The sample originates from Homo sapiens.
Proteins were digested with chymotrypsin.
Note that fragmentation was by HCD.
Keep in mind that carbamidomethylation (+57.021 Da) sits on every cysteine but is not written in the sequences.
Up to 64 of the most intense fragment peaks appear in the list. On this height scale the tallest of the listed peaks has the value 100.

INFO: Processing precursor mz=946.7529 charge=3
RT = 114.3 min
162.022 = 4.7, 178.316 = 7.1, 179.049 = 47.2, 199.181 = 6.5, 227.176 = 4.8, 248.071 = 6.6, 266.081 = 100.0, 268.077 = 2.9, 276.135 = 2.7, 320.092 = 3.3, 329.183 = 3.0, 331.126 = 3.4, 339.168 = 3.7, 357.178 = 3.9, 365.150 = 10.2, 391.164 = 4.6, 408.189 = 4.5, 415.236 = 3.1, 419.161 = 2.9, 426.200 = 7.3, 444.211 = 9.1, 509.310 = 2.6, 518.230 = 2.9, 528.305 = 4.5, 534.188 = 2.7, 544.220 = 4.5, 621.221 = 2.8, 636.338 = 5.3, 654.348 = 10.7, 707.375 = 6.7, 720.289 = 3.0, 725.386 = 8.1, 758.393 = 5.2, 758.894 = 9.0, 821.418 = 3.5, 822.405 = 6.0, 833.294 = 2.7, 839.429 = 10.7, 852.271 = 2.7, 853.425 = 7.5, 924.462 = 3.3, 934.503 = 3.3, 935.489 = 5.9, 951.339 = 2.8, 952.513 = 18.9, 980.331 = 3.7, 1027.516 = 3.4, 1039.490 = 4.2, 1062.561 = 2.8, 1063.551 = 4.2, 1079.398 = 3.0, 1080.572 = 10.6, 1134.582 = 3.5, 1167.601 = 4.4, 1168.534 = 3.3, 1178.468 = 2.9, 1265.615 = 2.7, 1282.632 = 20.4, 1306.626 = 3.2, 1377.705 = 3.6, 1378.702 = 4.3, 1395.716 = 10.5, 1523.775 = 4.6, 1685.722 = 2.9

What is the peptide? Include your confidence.
TGPTSPIANIQSDIGASENSDGDM(+15.99)VVSC - secure, 99%

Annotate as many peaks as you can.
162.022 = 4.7 [?], 178.316 = 7.1 [?], 179.049 = 47.2 [y1], 199.181 = 6.5 [?], 227.176 = 4.8 [?], 248.071 = 6.6 [y2-18], 266.081 = 100.0 [y2], 268.077 = 2.9 [?], 276.135 = 2.7 [?], 320.092 = 3.3 [int GDM(+15.99)], 329.183 = 3.0 [a4], 331.126 = 3.4 [int QSD], 339.168 = 3.7 [b4-18], 357.178 = 3.9 [b4], 365.150 = 10.2 [y3], 391.164 = 4.6 [?], 408.189 = 4.5 [?], 415.236 = 3.1 [?], 419.161 = 2.9 [int GDM(+15.99)V], 426.200 = 7.3 [b5-18], 444.211 = 9.1 [b5], 509.310 = 2.6 [int PIANI], 518.230 = 2.9 [?], 528.305 = 4.5 [?], 534.188 = 2.7 [?], 544.220 = 4.5 [?], 621.221 = 2.8 [?], 636.338 = 5.3 [b7-18], 654.348 = 10.7 [b7], 707.375 = 6.7 [b8-18], 720.289 = 3.0 [?], 725.386 = 8.1 [b8], 758.393 = 5.2 [?], 758.894 = 9.0 [?], 821.418 = 3.5 [b9-18], 822.405 = 6.0 [b9-17], 833.294 = 2.7 [?], 839.429 = 10.7 [b9], 852.271 = 2.7 [?], 853.425 = 7.5 [?], 924.462 = 3.3 [?], 934.503 = 3.3 [b10-18], 935.489 = 5.9 [b10-17], 951.339 = 2.8 [?], 952.513 = 18.9 [b10], 980.331 = 3.7 [?], 1027.516 = 3.4 [?], 1039.490 = 4.2 [?], 1062.561 = 2.8 [b11-18], 1063.551 = 4.2 [b11-17], 1079.398 = 3.0 [?], 1080.572 = 10.6 [b11], 1134.582 = 3.5 [?], 1167.601 = 4.4 [b12], 1168.534 = 3.3 [?], 1178.468 = 2.9 [?], 1265.615 = 2.7 [b13-17], 1282.632 = 20.4 [b13], 1306.626 = 3.2 [?], 1377.705 = 3.6 [b14-18], 1378.702 = 4.3 [b14-17], 1395.716 = 10.5 [b14], 1523.775 = 4.6 [b16], 1685.722 = 2.9 [?]

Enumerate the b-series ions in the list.
b4, b5, b7, b8, b9, b10, b11, b12, b13, b14 and b16.